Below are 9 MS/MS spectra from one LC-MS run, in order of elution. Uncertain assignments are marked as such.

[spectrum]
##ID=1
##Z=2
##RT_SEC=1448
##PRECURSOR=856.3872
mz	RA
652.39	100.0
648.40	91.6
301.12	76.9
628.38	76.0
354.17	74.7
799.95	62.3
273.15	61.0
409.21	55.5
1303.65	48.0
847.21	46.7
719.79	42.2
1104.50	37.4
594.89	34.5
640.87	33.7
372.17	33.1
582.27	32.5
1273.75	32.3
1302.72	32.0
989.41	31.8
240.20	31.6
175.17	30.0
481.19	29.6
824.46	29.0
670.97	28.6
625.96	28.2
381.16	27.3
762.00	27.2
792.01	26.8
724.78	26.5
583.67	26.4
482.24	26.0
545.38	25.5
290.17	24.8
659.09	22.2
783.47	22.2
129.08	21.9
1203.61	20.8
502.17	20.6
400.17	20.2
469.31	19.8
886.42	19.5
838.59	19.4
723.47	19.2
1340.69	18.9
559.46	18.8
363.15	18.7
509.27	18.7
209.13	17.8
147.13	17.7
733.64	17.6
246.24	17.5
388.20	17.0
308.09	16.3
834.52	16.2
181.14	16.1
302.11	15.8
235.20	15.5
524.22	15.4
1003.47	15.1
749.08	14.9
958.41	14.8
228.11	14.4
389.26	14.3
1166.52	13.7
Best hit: VSGGEEEHGHLEEFR, probability 55%; EAAHPTTGDESLPDDR with an M+1 precursor, probability 10%
More than one peptide fits the precursor and some of the fragments.
Annotated peaks for the leading candidate: y1 (175.17) | a4 (273.15) | b4 (301.12) | b6 (559.46) | parent-H2O²⁺ (847.21)

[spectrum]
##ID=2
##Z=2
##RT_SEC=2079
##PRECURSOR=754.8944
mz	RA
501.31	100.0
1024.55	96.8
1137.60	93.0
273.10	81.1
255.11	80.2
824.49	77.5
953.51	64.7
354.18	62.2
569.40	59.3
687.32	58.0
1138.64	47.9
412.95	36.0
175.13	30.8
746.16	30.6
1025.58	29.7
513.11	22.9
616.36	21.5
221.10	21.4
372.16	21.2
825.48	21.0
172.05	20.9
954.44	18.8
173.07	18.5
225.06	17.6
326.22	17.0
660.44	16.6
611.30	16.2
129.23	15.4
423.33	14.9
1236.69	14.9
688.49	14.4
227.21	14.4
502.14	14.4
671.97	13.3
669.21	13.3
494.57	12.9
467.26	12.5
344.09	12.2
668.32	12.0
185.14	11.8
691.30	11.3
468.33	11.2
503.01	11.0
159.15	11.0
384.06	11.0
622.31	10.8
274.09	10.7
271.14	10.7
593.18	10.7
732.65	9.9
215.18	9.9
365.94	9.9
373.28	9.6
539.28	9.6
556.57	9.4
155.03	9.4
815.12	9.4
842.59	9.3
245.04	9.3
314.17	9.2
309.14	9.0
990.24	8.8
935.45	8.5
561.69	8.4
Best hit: GNTVLAEHADGGVLR, probability 99%
Protein: Phosphoribosylformylglycinamidine synthase subunit PurL (purL, I7GEW9)
Position in protein: 458-472
Annotated peaks: b2-NH3 (155.03) | b2 (172.05) | y1 (175.13) | a3 (245.04) | b3-H2O (255.11) | y2-NH3 (271.14) | b3 (273.10) | b4-H2O (354.18) | b4 (372.16) | y8²⁺ (412.95) | b5-H2O (467.26) | y5 (501.31) | y5+i (502.14) | b6-NH3 (539.28) | y11²⁺ (569.40) | y6 (616.36) | b7-NH3 (668.32) | y7 (687.32) | y7+i (688.49) | parent-H2O²⁺ (746.16) | y8 (824.49) | y8+i (825.48) | y9-H2O (935.45) | y9 (953.51) | y9+i (954.44) | y10 (1024.55) | y10+i (1025.58) | y11 (1137.60) | y11+i (1138.64) | y12 (1236.69)

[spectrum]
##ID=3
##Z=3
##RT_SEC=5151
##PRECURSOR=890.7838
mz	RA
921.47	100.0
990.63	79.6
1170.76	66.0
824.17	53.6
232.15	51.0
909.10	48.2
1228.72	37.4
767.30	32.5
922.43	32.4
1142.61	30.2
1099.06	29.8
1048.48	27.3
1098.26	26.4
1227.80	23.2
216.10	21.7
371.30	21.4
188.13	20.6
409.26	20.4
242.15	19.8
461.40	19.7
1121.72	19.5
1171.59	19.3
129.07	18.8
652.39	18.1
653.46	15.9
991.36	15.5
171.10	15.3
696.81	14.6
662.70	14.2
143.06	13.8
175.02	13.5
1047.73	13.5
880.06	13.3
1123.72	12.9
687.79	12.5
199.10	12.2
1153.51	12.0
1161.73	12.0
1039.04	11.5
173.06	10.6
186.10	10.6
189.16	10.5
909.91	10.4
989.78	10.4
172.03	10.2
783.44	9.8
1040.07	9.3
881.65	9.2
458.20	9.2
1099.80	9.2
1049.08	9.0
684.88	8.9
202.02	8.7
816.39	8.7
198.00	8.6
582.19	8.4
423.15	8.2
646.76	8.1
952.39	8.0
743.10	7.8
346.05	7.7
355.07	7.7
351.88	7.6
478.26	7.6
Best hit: GKPSPEQLDLSNGLLSLPGDGADAYR, probability 90%
Protein: Putative aminotransferase MSMEG_6286/MSMEI_6121 (MSMEG_6286, A0R5R7)
Position in protein: 37-62
Annotated peaks: y1 (175.02) | b2 (186.10) | y3 (409.26) | y9²⁺ (461.40) | y6 (652.39) | b13²⁺ (662.70) | y7 (767.30) | y8 (824.17) | y9 (921.47) | y9+i (922.43) | b9 (952.39) | b10-NH3 (1048.48) | y11 (1121.72)

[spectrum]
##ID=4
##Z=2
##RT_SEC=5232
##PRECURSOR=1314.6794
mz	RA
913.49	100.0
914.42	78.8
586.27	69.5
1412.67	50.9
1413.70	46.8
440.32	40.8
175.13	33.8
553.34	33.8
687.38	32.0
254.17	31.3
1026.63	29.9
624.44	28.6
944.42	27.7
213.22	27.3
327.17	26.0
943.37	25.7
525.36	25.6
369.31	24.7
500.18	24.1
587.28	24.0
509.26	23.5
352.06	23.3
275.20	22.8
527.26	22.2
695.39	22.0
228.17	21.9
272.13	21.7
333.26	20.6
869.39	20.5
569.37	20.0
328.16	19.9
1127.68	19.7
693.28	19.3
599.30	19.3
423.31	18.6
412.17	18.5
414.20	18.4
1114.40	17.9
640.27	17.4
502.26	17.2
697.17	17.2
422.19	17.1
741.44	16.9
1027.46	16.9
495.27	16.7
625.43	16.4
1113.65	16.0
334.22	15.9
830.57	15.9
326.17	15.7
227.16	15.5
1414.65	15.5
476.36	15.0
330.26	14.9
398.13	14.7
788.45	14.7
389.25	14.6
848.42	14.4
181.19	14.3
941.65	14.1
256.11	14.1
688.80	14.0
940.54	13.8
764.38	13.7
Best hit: GLTYSPTGALLAAPTTSLPETPQGER, probability 90%
Protein: Trehalase (MSMEG_4535, A0R0W9)
Position in protein: 292-317
Annotated peaks: y1 (175.13) | b3-H2O (254.17) | b3 (272.13) | y5-NH3 (569.37) | y5 (586.27) | y5+i (587.28) | y6 (687.38) | b9 (848.42) | y8 (913.49) | y9 (1026.63) | y9+i (1027.46) | y10 (1113.65) | b12-H2O (1127.68) | y13 (1412.67) | y13+i (1413.70)

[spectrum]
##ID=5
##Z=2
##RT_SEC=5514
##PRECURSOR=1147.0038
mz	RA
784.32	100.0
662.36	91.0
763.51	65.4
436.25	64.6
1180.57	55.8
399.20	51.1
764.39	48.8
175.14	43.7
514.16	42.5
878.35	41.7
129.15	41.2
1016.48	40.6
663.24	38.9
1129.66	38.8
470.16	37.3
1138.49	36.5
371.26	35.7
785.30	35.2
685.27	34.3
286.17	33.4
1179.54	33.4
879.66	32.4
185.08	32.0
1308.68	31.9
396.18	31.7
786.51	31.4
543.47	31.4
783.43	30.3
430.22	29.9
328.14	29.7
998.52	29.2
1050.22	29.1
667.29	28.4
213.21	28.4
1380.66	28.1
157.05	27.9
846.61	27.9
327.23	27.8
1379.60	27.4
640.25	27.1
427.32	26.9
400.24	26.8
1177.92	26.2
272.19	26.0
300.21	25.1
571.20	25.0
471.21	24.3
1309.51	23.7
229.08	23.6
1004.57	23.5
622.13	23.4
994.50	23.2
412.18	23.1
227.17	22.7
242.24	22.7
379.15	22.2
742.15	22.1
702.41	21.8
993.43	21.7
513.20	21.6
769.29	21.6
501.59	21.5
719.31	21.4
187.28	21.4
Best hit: QTDADGNVLAEWDDTPEGFGR, probability 99%
Protein: Transcription termination/antitermination protein NusA (nusA, I7G703)
Position in protein: 61-81
Annotated peaks: y1-H2O (157.05) | y1 (175.14) | b2-NH3 (213.21) | b3-H2O (327.23) | b3-NH3 (328.14) | y3 (379.15) | b4-NH3 (399.20) | y4 (436.25) | b5-H2O (513.20) | b5-NH3 (514.16) | b6-NH3 (571.20) | y6 (662.36) | y6+i (663.24) | b7-NH3 (685.27) | b7 (702.41) | y7 (763.51) | b8-H2O (783.43) | b8-NH3 (784.32) | b8-NH3+i (785.30) | y8 (878.35) | y9 (993.43) | parent-H2O²⁺ (1138.49) | y10 (1179.54) | y11 (1308.68) | y11+i (1309.51) | y12 (1379.60) | y12+i (1380.66)

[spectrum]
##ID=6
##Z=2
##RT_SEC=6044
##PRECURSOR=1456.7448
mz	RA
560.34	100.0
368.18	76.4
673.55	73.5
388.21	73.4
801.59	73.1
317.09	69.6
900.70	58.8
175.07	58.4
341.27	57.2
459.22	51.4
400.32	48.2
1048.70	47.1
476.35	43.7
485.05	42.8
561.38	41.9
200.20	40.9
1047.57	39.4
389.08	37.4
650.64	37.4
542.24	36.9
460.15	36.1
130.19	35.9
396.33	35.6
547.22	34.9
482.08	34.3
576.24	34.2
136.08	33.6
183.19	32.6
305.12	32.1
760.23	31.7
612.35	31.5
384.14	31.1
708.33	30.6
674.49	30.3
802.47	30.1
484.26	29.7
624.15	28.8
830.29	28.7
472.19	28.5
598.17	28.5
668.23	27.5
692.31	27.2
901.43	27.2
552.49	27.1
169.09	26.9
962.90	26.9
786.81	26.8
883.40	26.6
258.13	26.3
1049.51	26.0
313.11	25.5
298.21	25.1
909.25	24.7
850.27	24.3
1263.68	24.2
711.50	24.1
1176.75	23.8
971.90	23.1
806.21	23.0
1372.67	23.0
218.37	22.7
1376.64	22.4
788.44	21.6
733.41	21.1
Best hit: AAM[Oxidation]GYTGSATIEQLQQAQFVQITAAGLK, probability 90%
Protein: Inosine-5'-monophosphate dehydrogenase (guaB, I7G4D6)
Position in protein: 518-545
Annotated peaks: Y immonium (136.08) | y3 (317.09) | y4 (388.21) | y5 (459.22) | y6 (560.34) | y6+i (561.38) | b7 (668.23) | y7 (673.55) | y7+i (674.49) | y8 (801.59) | y8+i (802.47) | y9-NH3 (883.40) | y9 (900.70) | b10-H2O (909.25) | y10 (1047.57) | y26-H2O²⁺ (1376.64)

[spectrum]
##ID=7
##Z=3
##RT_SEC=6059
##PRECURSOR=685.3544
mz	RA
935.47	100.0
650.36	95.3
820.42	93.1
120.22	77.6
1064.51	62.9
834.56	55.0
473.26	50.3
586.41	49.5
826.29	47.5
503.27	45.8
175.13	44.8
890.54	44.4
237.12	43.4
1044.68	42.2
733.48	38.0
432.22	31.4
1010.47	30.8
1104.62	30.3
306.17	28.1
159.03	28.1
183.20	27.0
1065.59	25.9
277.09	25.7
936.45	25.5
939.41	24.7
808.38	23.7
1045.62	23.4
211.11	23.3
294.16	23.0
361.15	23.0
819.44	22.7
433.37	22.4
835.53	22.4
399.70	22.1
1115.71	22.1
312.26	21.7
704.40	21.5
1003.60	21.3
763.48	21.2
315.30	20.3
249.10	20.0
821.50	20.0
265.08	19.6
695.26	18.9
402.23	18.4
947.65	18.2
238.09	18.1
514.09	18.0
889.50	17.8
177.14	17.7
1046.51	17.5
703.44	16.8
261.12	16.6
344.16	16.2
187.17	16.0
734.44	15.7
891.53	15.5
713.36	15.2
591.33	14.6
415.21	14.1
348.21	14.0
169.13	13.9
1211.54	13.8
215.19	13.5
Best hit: EC[Carbamidomethyl]GHDNLIAPLTFLAVAGR, probability 99%
Protein: UPF0336 protein MSMEG_0948 (MSMEG_0948, A0QR13)
Position in protein: 47-65
Annotated peaks: F immonium (120.22) | y1 (175.13) | y5²⁺ (237.12) | y4 (402.23) | y5 (473.26) | y6 (586.41) | b6-H2O (695.26) | b6 (713.36) | y7 (733.48) | y7+i (734.44) | b7-H2O (808.38) | b7 (826.29) | y8 (834.56) | y8+i (835.53) | b8 (939.41) | y9 (947.65) | b9 (1010.47) | y10 (1044.68) | y10+i (1045.62) | y11 (1115.71)

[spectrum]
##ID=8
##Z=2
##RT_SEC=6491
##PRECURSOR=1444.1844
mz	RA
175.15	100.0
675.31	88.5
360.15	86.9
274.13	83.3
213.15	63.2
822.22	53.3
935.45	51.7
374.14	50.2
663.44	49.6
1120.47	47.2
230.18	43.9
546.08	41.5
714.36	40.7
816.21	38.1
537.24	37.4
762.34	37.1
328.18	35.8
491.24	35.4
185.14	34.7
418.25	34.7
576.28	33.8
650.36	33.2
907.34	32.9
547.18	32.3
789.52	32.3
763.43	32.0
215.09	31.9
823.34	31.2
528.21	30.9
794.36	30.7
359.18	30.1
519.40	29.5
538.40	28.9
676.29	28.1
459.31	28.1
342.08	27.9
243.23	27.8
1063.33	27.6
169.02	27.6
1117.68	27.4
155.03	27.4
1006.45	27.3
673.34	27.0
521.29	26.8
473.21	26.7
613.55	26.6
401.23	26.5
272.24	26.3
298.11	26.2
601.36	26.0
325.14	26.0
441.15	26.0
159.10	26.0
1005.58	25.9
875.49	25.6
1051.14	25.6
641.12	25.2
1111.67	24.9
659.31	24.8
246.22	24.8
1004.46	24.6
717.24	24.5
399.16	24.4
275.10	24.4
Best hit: LM[Oxidation]PDFWEFPTVSMGLGPMNAIYQAR, probability 85%
Protein: Pyruvate dehydrogenase E1 component (aceE, A0R0B0)
Position in protein: 212-236
Annotated peaks: W immonium (159.10) | y1 (175.15) | b2-H2O (243.23) | y2 (246.22) | y3 (374.14) | b4 (473.21) | y4-H2O (519.40) | y4 (537.24) | y5 (650.36) | b7 (935.45) | y9 (1063.33) | y10 (1120.47)

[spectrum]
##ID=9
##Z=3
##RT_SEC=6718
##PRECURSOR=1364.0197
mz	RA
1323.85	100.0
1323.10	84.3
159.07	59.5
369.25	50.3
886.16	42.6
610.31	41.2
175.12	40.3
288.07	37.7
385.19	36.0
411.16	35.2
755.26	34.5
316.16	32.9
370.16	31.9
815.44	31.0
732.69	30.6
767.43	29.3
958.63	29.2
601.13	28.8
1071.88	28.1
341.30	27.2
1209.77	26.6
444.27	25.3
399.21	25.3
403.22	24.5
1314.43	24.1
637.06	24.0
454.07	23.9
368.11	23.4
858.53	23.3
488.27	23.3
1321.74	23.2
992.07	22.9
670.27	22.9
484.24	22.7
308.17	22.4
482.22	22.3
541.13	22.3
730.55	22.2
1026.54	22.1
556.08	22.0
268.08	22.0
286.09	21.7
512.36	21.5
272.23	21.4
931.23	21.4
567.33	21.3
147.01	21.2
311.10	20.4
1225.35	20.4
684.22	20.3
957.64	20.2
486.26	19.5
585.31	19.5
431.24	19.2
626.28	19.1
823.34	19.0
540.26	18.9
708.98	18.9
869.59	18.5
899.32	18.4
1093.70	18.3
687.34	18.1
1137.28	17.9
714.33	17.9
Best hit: DTWESLTAAGLDSVPVNTFSYYDHVLDTAVLVGALPPR, probability 90%
Protein: 5-methyltetrahydropteroyltriglutamate--homocysteine methyltransferase (metE, A0R6Q9)
Position in protein: 60-97
Annotated peaks: W immonium (159.07) | y1 (175.12) | y2 (272.23) | y3 (369.25) | b3-H2O (385.19) | b3 (403.22) | y4 (482.22) | y6 (610.31) | b6-H2O (714.33) | b7-H2O (815.44) | y11 (1093.70) | b22²⁺ (1209.77) | y13 (1321.74) | y24²⁺ (1323.10)

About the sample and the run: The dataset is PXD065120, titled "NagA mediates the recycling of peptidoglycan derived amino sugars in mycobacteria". Species sampled: Mycolicibacterium smegmatis. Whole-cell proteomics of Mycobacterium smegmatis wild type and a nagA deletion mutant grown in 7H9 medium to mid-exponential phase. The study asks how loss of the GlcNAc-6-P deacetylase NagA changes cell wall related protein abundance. Sample details: material: whole cells; medium: Middlebrook 7H9; time: mid-exponential phase (OD600 0.8); genotype: nagA deletion mutant. Protease used: trypsin. Note that the instrument was Orbitrap Fusion. Fragment masses are of low resolution, good to about 0.5 m/z.